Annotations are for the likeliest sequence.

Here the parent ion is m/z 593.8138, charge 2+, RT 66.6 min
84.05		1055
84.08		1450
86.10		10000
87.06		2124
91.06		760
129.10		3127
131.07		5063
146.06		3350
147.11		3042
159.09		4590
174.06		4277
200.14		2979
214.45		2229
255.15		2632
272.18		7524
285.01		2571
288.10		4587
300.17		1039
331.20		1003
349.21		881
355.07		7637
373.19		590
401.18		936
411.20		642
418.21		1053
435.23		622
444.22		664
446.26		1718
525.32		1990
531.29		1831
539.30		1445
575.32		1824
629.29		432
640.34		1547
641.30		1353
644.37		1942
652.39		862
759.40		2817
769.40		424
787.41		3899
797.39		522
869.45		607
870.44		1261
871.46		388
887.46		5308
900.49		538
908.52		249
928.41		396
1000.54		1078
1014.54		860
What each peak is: y3 +NER (418.21), y4 +L (531.29), y5 +I (644.37), y6 +D (759.40), y7 +Q (887.46), y8 +I (1000.54), b2 +WI (300.17), y3-NH3 (401.18), y7-H2O (869.45), y7-NH3 (870.44), y7-H2O++ (435.23), b3-NH3 (411.20), a2 (272.18), imm(E-H2O) (84.05), imm(L/I) (86.10), imm(N) (87.06), imm(W) (159.09)
Leading candidate: WIQDILNER - 99%
Modifications: none | Chemical formula: C53H83N15O16 | Matched intensity: 40% | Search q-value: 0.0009 | Organism: Plasmodium falciparum | Neutral mass: 1185.613 Da | Residues the ladder does not order: N7-R9

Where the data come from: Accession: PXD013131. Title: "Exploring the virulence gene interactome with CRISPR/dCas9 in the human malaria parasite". The sample was taken from Plasmodium falciparum 3D7. Recorded for this sample: strain: 3D7. Proteins were digested with trypsin. Instrument = Q Exactive HF-X; fragmentation = HCD.